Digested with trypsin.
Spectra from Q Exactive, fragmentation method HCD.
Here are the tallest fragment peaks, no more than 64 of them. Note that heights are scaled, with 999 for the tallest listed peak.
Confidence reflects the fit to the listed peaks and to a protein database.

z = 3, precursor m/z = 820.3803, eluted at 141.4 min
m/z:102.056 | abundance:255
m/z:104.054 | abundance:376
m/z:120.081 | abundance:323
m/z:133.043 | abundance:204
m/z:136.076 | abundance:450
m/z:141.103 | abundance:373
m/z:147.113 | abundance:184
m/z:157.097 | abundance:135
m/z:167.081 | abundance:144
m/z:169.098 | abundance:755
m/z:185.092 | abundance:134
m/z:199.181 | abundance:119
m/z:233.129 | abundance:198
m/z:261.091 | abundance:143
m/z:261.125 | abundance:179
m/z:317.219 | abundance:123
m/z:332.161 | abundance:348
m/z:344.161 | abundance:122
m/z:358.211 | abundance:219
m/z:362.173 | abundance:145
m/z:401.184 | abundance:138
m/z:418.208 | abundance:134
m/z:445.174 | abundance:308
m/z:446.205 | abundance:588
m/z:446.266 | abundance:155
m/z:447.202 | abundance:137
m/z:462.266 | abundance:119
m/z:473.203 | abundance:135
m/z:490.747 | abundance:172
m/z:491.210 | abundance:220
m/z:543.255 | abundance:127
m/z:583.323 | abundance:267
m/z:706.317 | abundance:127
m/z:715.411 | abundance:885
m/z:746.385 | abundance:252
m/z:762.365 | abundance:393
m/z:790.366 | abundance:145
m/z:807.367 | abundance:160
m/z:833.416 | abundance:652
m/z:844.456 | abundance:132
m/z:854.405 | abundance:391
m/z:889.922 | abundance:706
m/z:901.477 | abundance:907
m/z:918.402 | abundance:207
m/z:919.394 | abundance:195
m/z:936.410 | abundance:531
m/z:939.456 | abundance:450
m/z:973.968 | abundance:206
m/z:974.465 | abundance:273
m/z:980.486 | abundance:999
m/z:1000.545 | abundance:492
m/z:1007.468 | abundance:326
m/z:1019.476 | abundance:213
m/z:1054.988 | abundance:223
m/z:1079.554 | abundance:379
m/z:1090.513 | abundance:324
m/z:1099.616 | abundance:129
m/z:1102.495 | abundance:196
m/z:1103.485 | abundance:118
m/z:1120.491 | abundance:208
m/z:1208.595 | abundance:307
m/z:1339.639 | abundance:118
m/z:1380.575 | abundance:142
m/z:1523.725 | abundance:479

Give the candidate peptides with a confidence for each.
PAYNPYTEPSMEVFSYHEGLK
Est. probability: 0.99

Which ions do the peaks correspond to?
980.486 -> y8 | 169.098 -> b2 | 833.416 -> y7 | 446.205 -> b4 | 936.410 -> b8 | 1523.725 -> y13 | 136.076 -> immonium Y | 762.365 -> y13++ | 1079.554 -> y9 | 104.054 -> immonium M | 141.103 -> a2 | 332.161 -> b3 | 1007.468 -> y17++ | 120.081 -> immonium F | 445.174 -> internal EPSM | 1208.595 -> y10 | 583.323 -> y5 | 102.056 -> immonium E | 746.385 -> y6 | 1120.491 -> b10 | 918.402 -> b8-H2O | 233.129 -> internal PY-CO | 1102.495 -> b10-H2O | 919.394 -> b8-NH3 | 147.113 -> y1 | 261.125 -> internal PY | 490.747 -> y8++ | 807.367 -> b7 | 446.266 -> y4 | 362.173 -> internal PYT | 167.081 -> internal PS-H2O | 261.091 -> internal ME | 1380.575 -> b12 | 157.097 -> internal PS-CO | 185.092 -> internal PS | 418.208 -> a4 | 543.255 -> b5 | 706.317 -> b6 | 317.219 -> y3 | 344.161 -> internal PYT-H2O | 1339.639 -> y11

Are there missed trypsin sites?
None were missed.

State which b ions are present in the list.
b2, b3, b4, b5, b6, b7, b8, b10 and b12.